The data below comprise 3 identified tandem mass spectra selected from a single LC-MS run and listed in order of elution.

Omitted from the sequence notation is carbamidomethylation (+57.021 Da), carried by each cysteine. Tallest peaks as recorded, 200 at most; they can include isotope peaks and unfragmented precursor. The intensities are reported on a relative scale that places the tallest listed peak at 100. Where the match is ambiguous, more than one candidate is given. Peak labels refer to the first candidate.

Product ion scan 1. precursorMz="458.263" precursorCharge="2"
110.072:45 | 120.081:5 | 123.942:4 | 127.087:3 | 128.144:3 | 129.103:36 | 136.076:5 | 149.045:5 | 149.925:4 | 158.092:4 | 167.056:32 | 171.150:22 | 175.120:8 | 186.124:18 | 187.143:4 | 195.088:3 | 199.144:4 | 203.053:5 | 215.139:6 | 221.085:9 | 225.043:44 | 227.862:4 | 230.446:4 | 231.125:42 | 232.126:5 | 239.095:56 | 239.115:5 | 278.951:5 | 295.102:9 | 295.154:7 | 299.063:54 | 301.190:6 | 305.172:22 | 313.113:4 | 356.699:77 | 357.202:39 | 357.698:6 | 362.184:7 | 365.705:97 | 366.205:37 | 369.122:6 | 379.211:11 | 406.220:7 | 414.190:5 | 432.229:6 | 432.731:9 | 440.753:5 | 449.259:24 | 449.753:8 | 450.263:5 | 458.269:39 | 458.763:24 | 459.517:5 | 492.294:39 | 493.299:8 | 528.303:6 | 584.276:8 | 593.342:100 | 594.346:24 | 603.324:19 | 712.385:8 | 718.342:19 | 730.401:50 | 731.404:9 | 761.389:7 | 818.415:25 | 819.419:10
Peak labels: y1+ +R = 175.120, y3+ +FG = 379.211, y4+ +I = 492.294, y5+ +T = 593.342, y6+ +H = 730.401, y6++ = 365.705, b2+ +GK = 186.124, y1-NH3+ = 158.092, y3-NH3+ = 362.184, y6-H2O+ = 712.385, y6-H2O++ = 356.699, b3-H2O+ = 305.172, b4-H2O+ = 406.220, precursor-H2O++ = 449.259, precursor-NH3++ = 449.753, int TI-CO = 187.143, int TI = 215.139, int HT = 239.115, immonium H = 110.072, immonium F = 120.081, y6-H2O++ isotope = 357.202, y6++ isotope = 366.205, y4+ isotope = 493.299, y5+ isotope = 594.346, y6+ isotope = 731.404
Match: GKHTIFGR
How sure: confident, 99%
Formula: C41H66N14O10
Backbone bonds with an ion: 5 of 7
Protein's organism: Homo sapiens

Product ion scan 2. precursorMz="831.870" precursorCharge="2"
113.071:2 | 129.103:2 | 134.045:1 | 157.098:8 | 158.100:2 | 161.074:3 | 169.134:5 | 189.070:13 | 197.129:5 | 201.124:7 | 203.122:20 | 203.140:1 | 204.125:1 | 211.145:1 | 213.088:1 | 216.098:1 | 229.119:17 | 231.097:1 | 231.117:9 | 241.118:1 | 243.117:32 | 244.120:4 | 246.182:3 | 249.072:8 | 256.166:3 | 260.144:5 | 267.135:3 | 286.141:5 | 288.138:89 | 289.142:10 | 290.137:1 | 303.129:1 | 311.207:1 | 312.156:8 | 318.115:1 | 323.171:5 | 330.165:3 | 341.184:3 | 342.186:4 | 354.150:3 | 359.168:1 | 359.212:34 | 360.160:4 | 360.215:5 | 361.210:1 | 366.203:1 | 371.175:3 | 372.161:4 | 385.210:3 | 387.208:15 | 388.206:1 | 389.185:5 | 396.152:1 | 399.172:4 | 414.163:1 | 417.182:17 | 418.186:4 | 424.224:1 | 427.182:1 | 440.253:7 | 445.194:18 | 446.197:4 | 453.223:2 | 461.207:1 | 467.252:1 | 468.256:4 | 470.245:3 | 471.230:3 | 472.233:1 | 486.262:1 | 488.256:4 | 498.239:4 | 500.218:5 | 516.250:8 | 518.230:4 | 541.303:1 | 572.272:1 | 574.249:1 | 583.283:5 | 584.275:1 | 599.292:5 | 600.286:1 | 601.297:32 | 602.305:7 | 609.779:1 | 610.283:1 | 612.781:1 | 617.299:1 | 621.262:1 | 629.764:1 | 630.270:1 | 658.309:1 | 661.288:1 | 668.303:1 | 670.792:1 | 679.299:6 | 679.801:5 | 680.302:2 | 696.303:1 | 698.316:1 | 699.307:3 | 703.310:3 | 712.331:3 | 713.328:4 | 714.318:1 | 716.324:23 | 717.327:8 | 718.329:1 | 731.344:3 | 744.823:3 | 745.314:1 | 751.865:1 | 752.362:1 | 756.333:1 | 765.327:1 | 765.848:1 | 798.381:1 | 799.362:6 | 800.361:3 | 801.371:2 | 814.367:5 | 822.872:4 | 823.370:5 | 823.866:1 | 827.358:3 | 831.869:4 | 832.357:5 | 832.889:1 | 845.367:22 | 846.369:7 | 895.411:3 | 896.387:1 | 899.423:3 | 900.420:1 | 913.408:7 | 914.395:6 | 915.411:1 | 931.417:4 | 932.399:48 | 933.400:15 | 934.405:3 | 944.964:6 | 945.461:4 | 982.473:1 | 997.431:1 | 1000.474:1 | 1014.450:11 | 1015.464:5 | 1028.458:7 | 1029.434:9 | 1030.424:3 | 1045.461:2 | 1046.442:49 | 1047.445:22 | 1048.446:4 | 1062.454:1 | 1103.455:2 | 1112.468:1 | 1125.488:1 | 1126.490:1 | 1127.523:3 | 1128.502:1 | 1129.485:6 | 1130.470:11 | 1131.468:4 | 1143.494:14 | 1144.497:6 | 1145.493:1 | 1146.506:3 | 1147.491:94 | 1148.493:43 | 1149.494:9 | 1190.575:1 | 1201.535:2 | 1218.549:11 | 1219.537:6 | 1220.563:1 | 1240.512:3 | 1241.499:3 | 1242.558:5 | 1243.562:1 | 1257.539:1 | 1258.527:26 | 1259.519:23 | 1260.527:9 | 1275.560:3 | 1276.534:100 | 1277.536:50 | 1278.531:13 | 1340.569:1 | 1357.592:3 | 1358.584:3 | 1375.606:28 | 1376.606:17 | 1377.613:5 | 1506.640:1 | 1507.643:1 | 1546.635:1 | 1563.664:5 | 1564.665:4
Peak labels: y1+ +D = 134.045, y2+ +D = 249.072, y4+ +PV = 445.194, y5+ +R = 601.297, y6+ +D = 716.324, y7+ +Q(deam) = 845.367, y8+ +S = 932.399, y9+ +N = 1046.442, y10+ +T = 1147.491, y10++ = 574.249, y11+ +E = 1276.534, y12+ +V = 1375.606, y13+ +M = 1506.640, y14+ +G = 1563.664, b2+ +VG = 157.098, b3+ +M = 288.138, b4+ +V = 387.208, b5+ +E = 516.250, b6+ +T = 617.299, b7+ +N = 731.344, b10+ +SQ(deam)D = 1062.454, b11+ +R = 1218.549, b11++ = 609.779, b12++ +P = 658.309, y4-H2O+ = 427.182, y5-H2O+ = 583.283, y5-NH3+ = 584.275, y6-H2O+ = 698.316, y7-H2O+ = 827.358, y8-H2O+ = 914.395, y10-H2O+ = 1129.485, y10-NH3+ = 1130.470, y11-H2O+ = 1258.527, y11-H2O++ = 629.764, y12-H2O+ = 1357.592, y12-NH3+ = 1358.584, y12-H2O++ = 679.299, y13-H2O++ = 744.823, y13-NH3++ = 745.314, y14-NH3+ = 1546.635, b5-H2O+ = 498.239, b6-H2O+ = 599.292, b7-H2O+ = 713.328, b7-NH3+ = 714.318, a2+ = 129.103, a3+ = 260.144, a4+ = 359.212, a5+ = 488.256, precursor-H2O++ = 822.872, precursor++ = 831.869, int GM-CO = 161.074, int PV-CO = 169.134, int GM = 189.070, int PV = 197.129, int VE-CO = 201.124, int MV-CO = 203.122, int ET-H2O = 213.088, int TN = 216.098, int VE = 229.119, int ET = 231.097, int MV = 231.117, int TNS = 303.129, int PVD = 312.156, int VET = 330.165, int MVE = 360.160, int GMVE = 417.182, int MVET = 461.207, int DRPV = 468.256, b2+ isotope = 158.100, int MV-CO isotope = 204.125, b3+ isotope = 289.142, a4+ isotope = 360.215, int GMVE isotope = 418.186, y4+ isotope = 446.197, y5+ isotope = 602.305, b11++ isotope = 610.283, y11-H2O++ isotope = 630.270, y12-H2O++ isotope = 679.801, y12-H2O++ 2nd isotope = 680.302, y6+ isotope = 717.327, y6+ 2nd isotope = 718.329, precursor-H2O++ isotope = 823.370, precursor-H2O++ 2nd isotope = 823.866, y7+ isotope = 846.369, y8+ isotope = 933.400, y8+ 2nd isotope = 934.405, y9+ isotope = 1047.445, y9+ 2nd isotope = 1048.446, y10-NH3+ isotope = 1131.468, y10+ isotope = 1148.493, y10+ 2nd isotope = 1149.494, y11+ isotope = 1277.536, y11+ 2nd isotope = 1278.531, y12+ isotope = 1376.606, y12+ 2nd isotope = 1377.613, y13+ isotope = 1507.643, y14+ isotope = 1564.665
Match: VGMVETNSQ(deam)DRPVDD
How sure: confident, 99%
Formula: C66H107N19O29S
Backbone bonds with an ion: 14 of 14
Protein's organism: Homo sapiens

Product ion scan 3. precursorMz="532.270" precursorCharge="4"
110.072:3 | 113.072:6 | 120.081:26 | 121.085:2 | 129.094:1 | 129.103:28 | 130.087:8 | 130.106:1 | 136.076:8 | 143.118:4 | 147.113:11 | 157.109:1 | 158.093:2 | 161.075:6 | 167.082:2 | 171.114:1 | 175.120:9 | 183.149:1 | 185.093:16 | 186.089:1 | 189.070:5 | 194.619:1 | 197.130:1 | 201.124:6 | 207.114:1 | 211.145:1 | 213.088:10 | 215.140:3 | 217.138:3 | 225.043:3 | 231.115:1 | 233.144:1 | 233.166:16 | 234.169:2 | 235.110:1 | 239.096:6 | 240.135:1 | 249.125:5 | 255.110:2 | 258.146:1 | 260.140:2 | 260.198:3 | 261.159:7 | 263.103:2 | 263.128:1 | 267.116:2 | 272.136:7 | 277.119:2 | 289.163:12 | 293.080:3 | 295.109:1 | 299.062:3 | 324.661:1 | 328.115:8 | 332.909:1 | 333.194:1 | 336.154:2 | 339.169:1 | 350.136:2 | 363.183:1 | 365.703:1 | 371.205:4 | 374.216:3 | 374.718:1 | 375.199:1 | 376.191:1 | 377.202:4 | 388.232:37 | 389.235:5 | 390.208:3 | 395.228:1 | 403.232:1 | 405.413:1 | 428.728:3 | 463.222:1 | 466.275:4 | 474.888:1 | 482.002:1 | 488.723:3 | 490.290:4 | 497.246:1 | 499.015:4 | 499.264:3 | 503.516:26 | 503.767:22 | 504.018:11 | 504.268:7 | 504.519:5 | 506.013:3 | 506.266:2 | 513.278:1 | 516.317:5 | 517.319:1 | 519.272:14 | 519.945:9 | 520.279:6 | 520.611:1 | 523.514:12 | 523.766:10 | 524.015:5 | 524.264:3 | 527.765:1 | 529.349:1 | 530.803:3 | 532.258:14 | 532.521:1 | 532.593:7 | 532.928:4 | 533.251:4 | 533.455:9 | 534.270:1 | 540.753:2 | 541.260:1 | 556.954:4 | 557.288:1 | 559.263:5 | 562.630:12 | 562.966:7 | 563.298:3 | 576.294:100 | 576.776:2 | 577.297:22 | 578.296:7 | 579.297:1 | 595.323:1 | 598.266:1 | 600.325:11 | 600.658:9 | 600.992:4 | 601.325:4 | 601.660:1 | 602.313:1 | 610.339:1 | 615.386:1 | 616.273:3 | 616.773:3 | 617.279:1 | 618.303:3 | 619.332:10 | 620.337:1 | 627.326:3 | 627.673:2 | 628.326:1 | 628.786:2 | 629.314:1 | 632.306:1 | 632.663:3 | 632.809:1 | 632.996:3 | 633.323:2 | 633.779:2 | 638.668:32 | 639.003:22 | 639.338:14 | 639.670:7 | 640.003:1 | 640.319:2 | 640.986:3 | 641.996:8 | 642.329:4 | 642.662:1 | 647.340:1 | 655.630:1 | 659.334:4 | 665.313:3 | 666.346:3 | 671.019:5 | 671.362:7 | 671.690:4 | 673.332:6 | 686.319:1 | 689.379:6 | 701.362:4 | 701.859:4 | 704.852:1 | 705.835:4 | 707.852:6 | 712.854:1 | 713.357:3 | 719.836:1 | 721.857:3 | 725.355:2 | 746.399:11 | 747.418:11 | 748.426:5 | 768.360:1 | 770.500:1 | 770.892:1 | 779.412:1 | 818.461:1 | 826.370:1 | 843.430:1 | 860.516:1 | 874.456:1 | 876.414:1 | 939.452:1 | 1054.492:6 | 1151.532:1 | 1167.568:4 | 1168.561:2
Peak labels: y1+ +K = 147.113, y3+ +TE = 377.202, y4+ +I = 490.290, y5+ +E = 619.332, y6++ +K = 374.216, y7+ +I = 860.516, y8++ +A = 466.275, y10++ +EE = 595.323, y12++ +PD = 701.362, y13++ +R = 779.412, y13+++ = 519.945, y14+++ +Q = 562.630, y15+++ +L = 600.325, y16+++ +D = 638.668, y17+++ +P = 671.019, y17++++ = 503.516, b2+ +DP = 213.088, b3+ +D = 328.115, b6+ +LQR = 725.355, b6++ = 363.183, b10++ = 598.266, b11++ +A = 633.779, y1-H2O+ = 129.103, y1-NH3+ = 130.087, y2-H2O+ = 258.146, y6-NH3++ = 365.703, y13-NH3++ = 770.892, a2+ = 185.093, precursor-H2O++++ = 527.765, int QRPD = 497.246, int DLQR = 513.278, y1-H2O+ isotope = 130.106, y6++ isotope = 374.718, y17++++ isotope = 503.767, y17++++ 2nd isotope = 504.018, y17++++ 3rd isotope = 504.268, y13+++ isotope = 520.279, y13+++ 2nd isotope = 520.611, y14+++ isotope = 562.966, y14+++ 2nd isotope = 563.298, y15+++ isotope = 600.658, y15+++ 2nd isotope = 600.992, y15+++ 3rd isotope = 601.325, y5+ isotope = 620.337, y16+++ isotope = 639.003, y16+++ 2nd isotope = 639.338, y16+++ 3rd isotope = 639.670, y12++ isotope = 701.859
Match: DPDLQRPDEEAIKEITEK
How sure: confident, 99%
Formula: C90H148N24O35
Backbone bonds with an ion: 14 of 17
Protein's organism: Homo sapiens

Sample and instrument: Sample organism: Homo sapiens. The spectra were recorded with HCD fragmentation.